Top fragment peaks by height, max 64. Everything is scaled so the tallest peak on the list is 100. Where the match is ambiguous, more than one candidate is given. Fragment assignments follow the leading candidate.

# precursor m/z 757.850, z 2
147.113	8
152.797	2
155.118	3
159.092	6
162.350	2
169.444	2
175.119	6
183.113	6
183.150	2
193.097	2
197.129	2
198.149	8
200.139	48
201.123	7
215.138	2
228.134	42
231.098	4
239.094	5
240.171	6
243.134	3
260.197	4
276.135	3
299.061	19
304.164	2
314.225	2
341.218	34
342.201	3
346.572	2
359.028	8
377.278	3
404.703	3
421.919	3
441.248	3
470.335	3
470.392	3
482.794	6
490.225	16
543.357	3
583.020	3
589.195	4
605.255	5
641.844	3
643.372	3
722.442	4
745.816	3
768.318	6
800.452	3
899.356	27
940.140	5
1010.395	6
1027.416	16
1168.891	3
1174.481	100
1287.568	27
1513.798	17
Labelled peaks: 175.119 is y1 +R; 304.164 is y2 +E; 490.225 is y4 +EG; 605.255 is y5 +D; 768.318 is y6 +Y; 899.356 is y7 +M; 1027.416 is y8 +Q; 1174.481 is y9 +F; 1287.568 is y10 +I; 228.134 is b2 +NL; 341.218 is b3 +I; 1010.395 is y8-NH3; 200.139 is a2; 276.135 is int FQ
Putative peptide: NLIFQMYDEGER, probability 0.99
Calculated mass: 1513.6871 Da
Intensity explained: 65%
Bonds covered: 9 of 11
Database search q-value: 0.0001
Protein: Structural maintenance of chromosomes flexible hinge domain-containing protein 1 (Smchd1, Q6P5D8)
Position in protein: 1069-1080
Organism: Mus musculus

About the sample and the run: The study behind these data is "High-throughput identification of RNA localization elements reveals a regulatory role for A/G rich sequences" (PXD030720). The sample is from Mus musculus. Recorded for this sample: material: RNA pull-down eluate from differentiated neuronal cell lysate; extract: desthiobiotinylated RNA affinity purification. Protease: trypsin. Acquired on Q Exactive HF. The software merged each recognised isotope cluster into one peak at charge 1.